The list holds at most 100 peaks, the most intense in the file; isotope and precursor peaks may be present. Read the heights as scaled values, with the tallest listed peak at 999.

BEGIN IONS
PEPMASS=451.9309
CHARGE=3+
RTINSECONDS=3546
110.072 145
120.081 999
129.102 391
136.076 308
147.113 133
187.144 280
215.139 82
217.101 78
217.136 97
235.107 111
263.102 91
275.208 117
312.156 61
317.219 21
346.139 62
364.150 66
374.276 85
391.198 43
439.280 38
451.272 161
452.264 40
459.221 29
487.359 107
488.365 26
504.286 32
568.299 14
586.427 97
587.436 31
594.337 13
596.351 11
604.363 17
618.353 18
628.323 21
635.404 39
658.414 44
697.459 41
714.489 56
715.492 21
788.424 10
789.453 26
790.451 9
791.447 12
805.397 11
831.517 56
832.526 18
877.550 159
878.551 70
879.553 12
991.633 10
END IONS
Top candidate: FDTIYQVLVKK
ID confidence: 99%
Chemical formula: C65H104N14O17 | Monoisotopic mass: 1352.7704 Da | Error: +0.4 ppm | Explained intensity: 77% | Bonds covered: 9 of 10 | Source protein: E3 ubiquitin/ISG15 ligase TRIM25 (Trim25, Q61510) | Organism: Mus musculus | Neutral mass: 1352.771 Da | Residues the ladder does not order: F1-D2
What each peak is: {"120.081": "imm F", "129.102": "y1-H2O", "136.076": "imm Y", "187.144": "internal TI-CO", "877.550": "y7", "147.113": "y1", "275.208": "y2", "235.107": "a2", "487.359": "y4", "586.427": "y5", "263.102": "b2", "374.276": "y3", "215.139": "internal TI", "878.551": "y7 iso1", "364.150": "b3", "346.139": "b3-H2O", "714.489": "y6", "391.198": "internal YQV", "697.459": "y6-NH3", "439.280": "y7++", "459.221": "b4-H2O", "488.365": "y4 iso1", "715.492": "y6 iso1", "879.553": "y7 iso2"}

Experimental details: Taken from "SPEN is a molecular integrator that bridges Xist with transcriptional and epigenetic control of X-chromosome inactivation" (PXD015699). Species of origin: Mus musculus. Sample details: material: nuclear extract; extract: GFP-trap immunoprecipitate. enzyme=trypsin. Measured on Q Exactive HF-X (HCD).